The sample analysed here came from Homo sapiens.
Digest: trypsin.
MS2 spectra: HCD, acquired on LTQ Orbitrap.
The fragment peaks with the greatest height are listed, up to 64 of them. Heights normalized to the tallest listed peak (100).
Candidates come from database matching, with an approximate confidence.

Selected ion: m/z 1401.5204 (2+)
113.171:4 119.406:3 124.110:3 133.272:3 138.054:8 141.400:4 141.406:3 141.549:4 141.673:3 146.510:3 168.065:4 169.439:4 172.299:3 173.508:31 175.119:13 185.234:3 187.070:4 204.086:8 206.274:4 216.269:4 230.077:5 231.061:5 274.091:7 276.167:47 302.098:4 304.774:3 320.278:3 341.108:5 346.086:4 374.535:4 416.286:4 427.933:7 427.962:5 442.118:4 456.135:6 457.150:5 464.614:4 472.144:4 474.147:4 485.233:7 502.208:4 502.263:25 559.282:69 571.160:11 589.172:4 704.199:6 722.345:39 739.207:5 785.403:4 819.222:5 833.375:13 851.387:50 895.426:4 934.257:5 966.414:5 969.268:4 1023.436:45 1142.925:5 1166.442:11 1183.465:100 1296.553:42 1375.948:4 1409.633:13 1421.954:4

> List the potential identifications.
  DDDGGEDDDANC[+57.0215]NLIC[+57.0215]GDEYGPETR - very strong

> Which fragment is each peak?
1183.465: y10+
559.282: y5+
851.387: y7+
276.167: y2+
1023.436: y9+
1296.553: y11+
722.345: y6+
502.263: y4+
833.375: y7-H2O+
175.119: y1+
1409.633: y12+
1166.442: y10-NH3+
571.160: b6-H2O+
485.233: y4-NH3+
704.199: b7+
934.257: b9+
966.414: y8+
231.061: b2+
230.077: int(DGG)
819.222: b8+
346.086: b3+
442.118: b5-H2O+
302.098: int(GED)
502.208: int(NC[+57.0215]NL)
589.172: b6+
187.070: int(GE)

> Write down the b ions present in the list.
b2, b3, b6, b7, b8 and b9.

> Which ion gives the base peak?
The annotation at m/z 1183.465 is y10+, which stands for the last 10 residues (CGDEYGPETR), charge 1+.

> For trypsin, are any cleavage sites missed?
None.